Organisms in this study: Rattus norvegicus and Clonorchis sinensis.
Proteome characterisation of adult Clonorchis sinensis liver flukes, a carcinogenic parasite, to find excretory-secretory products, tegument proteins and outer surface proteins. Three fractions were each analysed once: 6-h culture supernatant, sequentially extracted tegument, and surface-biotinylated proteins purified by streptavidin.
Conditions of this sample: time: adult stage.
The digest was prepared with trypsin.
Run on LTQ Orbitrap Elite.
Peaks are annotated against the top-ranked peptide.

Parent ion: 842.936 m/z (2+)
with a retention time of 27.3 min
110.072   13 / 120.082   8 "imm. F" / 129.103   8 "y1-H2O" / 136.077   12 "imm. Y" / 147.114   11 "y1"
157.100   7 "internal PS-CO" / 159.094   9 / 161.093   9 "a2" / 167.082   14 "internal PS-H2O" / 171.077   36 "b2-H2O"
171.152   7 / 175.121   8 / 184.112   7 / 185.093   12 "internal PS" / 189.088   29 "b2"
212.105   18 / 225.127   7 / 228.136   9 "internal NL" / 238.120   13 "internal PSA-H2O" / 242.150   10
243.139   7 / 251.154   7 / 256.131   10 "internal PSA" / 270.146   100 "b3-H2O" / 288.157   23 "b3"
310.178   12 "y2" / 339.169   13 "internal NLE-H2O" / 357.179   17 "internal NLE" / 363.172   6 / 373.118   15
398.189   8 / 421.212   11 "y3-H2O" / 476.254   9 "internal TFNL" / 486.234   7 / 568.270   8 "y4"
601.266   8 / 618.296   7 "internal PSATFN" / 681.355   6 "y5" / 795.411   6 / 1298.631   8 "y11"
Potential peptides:
1) STVVPSATFNLEEYK: 0.99
Calculated monoisotopic mass: 1683.8356 Da; Explained intensity: 74%; Bond coverage: 7 of 14; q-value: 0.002; Neutral mass: 1683.857 Da; Cleavage: one end was not made by the enzyme